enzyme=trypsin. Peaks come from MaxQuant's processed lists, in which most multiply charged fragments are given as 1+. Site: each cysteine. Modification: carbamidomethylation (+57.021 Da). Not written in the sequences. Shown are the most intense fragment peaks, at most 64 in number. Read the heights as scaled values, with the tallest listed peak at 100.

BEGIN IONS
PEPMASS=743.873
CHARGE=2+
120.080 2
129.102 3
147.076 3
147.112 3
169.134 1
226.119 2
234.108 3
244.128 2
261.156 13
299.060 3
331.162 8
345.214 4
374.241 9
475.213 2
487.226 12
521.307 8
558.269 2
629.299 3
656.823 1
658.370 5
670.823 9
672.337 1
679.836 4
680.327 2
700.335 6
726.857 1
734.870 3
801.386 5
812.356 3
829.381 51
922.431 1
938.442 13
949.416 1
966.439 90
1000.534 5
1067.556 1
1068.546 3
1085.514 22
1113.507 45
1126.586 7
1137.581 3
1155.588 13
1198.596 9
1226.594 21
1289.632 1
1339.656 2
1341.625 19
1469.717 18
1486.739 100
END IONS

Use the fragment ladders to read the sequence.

Precursor neutral mass is 1485.731 Da (m/z 743.873, charge state 2+).

y series, read from the C-terminus, beginning at water plus a proton (19.018):
y1 147.112: +128.094 = K
y2 261.156: +114.044 = N
y3 374.241: +113.085 = L/I
y4 521.307: +147.066 = F
y5 658.370: +137.063 = H
y? 1000.534: +342.164 = a gap that fits R + W (order open)
From the final y ion to the full peptide (MH+): 486.20 = a gap that this step does not resolve

b series from the N-terminal end, starting value H+ (1.007):
b? 487.226: +486.219 = a gap that this step does not resolve
b? 558.269: +71.043 = A
b? 629.299: +71.030 = A
b? 700.335: +71.036 = A
b? 829.381: +129.046 = E
b? 966.439: +137.058 = H
b? 1113.507: +147.068 = F
b? 1226.594: +113.087 = L/I
The gap from the last b ion to the whole peptide (MH+, less water) is 242.13, which corresponds to a gap that fits E + L/I, or K + N (order open)

Combined: <486.219>AAAEHFLNK. These steps give only the mass of each gap. L = Leu or Ile.

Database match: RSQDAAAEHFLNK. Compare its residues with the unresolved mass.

- RSQD: calculated 486.219, observed 486.219
Whole peptide: calculated 1485.732 Da, measured 1485.731.

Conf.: 99%
Identified fragments: 147.112: y1 | 261.156: y2 | 374.241: y3 | 521.307: y4 | 658.370: y5 | 1000.534: y9 | 487.226: b4 | 558.269: b5 | 629.299: b6 | 700.335: b7 | 829.381: b8 | 966.439: b9 | 1113.507: b10 | 1226.594: b11 | 670.823: b12++ | 129.102: y1-H2O | 244.128: y2-NH3 | 656.823: y12-H2O++ | 812.356: b8-NH3 | 949.416: b9-NH3 | 475.213: b9-NH3++ | 801.386: a8 | 938.442: a9 | 1085.514: a10 | 1198.596: a11 | 734.870: prec-H2O++ | 1486.739: prec | 120.080: immonium F